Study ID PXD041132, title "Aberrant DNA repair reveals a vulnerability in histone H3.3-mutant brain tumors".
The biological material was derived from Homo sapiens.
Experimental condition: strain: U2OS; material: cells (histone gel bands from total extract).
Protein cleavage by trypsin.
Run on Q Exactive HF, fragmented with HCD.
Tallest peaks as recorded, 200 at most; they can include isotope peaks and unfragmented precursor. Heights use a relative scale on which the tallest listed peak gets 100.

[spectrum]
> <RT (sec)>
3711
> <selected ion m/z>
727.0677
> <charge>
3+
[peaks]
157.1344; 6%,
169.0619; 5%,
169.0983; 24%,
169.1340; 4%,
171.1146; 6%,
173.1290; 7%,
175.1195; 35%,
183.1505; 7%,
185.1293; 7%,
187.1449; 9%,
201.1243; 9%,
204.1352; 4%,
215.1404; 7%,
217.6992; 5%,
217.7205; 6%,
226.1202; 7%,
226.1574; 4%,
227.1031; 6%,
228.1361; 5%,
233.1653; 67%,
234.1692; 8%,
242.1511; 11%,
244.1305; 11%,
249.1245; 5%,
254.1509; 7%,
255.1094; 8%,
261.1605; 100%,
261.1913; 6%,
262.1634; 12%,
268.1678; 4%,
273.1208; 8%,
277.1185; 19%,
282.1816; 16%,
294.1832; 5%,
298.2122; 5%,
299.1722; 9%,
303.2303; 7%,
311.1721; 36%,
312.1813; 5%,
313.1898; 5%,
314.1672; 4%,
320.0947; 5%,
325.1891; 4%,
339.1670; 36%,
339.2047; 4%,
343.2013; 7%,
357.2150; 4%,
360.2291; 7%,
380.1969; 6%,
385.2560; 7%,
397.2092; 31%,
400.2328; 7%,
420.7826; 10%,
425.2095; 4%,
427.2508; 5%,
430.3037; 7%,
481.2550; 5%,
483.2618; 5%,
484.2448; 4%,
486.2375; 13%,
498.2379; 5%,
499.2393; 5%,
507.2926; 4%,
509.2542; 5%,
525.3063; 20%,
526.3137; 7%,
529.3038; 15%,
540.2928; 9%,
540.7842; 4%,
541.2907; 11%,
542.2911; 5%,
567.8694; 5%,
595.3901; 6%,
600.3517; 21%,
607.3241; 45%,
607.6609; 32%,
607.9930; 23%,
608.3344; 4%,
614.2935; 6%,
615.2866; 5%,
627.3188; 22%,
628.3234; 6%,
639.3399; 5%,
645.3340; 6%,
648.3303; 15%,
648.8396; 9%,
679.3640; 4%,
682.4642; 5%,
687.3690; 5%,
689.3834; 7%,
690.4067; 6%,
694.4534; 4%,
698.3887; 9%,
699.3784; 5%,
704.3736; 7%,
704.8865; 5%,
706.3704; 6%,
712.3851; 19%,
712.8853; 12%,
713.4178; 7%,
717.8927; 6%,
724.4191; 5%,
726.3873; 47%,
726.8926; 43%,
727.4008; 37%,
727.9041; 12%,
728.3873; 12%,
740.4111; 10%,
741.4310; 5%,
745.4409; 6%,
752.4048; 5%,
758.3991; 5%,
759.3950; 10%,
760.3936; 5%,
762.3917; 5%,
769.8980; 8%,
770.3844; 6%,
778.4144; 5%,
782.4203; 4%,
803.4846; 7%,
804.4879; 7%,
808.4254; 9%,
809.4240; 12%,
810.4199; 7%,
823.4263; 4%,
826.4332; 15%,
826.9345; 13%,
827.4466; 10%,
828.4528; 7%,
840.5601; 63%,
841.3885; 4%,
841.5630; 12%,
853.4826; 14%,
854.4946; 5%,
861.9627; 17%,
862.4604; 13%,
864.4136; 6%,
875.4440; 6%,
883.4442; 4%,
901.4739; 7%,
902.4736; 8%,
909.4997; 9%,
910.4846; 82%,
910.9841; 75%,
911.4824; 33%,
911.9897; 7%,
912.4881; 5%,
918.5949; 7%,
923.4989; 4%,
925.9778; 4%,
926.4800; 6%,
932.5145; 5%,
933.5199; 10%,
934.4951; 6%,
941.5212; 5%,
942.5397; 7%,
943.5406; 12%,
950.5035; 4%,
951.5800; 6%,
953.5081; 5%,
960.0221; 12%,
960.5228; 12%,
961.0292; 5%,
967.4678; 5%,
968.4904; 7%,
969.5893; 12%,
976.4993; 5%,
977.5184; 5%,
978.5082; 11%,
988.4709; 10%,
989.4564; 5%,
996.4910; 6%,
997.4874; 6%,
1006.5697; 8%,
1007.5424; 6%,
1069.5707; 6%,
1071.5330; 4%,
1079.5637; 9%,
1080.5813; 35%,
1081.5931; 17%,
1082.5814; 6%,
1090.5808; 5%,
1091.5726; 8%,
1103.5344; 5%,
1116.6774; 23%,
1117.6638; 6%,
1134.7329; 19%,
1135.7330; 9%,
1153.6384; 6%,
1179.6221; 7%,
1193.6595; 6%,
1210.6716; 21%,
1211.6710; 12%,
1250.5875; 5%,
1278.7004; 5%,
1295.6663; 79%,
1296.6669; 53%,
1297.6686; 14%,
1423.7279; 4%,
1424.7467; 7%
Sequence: LFVPALDKPETDLLSHLDR (prob. 90%)
Mods: none; Calculated mass: 2178.1685 Da; Mass error: +5.9 ppm; Share of listed intensity explained: 43%; Bond coverage: 13 of 18; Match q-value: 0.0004; Protein match: Dual specificity protein phosphatase 12 (DUSP12, Q9UNI6); Residues: 78-96; Taxon: Homo sapiens
Fragment annotation:
m/z 261.1605: b2
m/z 910.4846: y16²⁺
m/z 1295.6663: y11
m/z 910.9841: y16²⁺ 13C
m/z 233.1653: a2
m/z 1296.6669: y11 13C
m/z 607.3241: y16³⁺
m/z 175.1195: y1
m/z 911.4824: y16²⁺ 13C2
m/z 607.6609: y16³⁺ 13C
m/z 397.2092: int(PALD)
m/z 607.9930: y16³⁺ 13C2
m/z 627.3188: y5
m/z 525.3063: int(PALDK)
m/z 712.3851: y12²⁺
m/z 861.9627: y15²⁺
m/z 282.1816: int(PAL)
m/z 648.3303: y11²⁺
m/z 826.4332: y14²⁺
m/z 1297.6686: y11 13C2
m/z 853.4826: y7
m/z 826.9345: y14²⁺ 13C
m/z 862.4604: y15²⁺ 13C
m/z 960.0221: y17²⁺
m/z 960.5228: y17²⁺ 13C
m/z 712.8853: y12²⁺ 13C
m/z 262.1634: b2 13C
m/z 740.4111: y6
m/z 540.2928: y4
m/z 234.1692: a2 13C
m/z 769.8980: y13²⁺
m/z 273.1208: y2-NH3
m/z 901.4739: y16-H2O²⁺
m/z 911.9897: y16²⁺ 13C3
m/z 360.2291: b3
m/z 526.3137: int(PALDK) 13C
m/z 628.3234: y5 13C
m/z 1069.5707: y9
m/z 1193.6595: b11-H2O
m/z 427.2508: y7²⁺
m/z 961.0292: y17²⁺ 13C2
m/z 639.3399: y11-H2O²⁺
m/z 268.1678: int(VPA)
m/z 314.1672: y5²⁺
m/z 950.5035: y8-H2O
m/z 357.2150: int(LDK)